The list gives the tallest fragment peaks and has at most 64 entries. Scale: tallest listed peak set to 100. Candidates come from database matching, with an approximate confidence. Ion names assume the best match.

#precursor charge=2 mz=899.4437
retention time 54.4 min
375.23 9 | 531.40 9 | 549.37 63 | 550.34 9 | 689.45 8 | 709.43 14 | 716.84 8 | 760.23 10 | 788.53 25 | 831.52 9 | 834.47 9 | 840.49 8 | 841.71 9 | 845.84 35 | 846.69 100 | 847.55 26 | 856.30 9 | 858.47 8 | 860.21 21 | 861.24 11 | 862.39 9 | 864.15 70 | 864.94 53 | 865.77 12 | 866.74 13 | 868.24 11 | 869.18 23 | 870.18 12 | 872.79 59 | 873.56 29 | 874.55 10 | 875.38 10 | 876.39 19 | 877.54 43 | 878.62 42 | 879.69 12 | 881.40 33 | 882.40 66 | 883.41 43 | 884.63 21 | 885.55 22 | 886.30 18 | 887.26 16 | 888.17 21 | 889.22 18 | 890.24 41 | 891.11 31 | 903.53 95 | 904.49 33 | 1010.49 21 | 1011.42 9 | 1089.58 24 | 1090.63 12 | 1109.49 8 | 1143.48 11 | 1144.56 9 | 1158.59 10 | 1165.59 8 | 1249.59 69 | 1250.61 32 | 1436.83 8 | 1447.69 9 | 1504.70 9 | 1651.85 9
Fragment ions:
y5-H2O: 531.40
y5: 549.37
y5 isotope: 550.34
b5: 689.45
y6: 709.43
b6: 788.53
b7-H2O: 885.55
parent-H2O 2+: 890.24
b7: 903.53
b7 isotope: 904.49
y8: 1010.49
y8 isotope: 1011.42
b8: 1089.58
b8 isotope: 1090.63
y9: 1109.49
b9: 1249.59
b9 isotope: 1250.61
b11: 1447.69
b12: 1504.70
b13: 1651.85
Likeliest peptide: (cam)-RSIQFVDWC(cam)PTGFK (confidence 50%); alternatively other (confidence 50%)
Observed mass: 1796.873 Da

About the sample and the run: organism=Mus musculus. The proteins had been digested by trypsin. Instrument: Orbitrap Fusion ETD; fragmentation: CID. Fragment masses are of low resolution, good to about 0.5 m/z.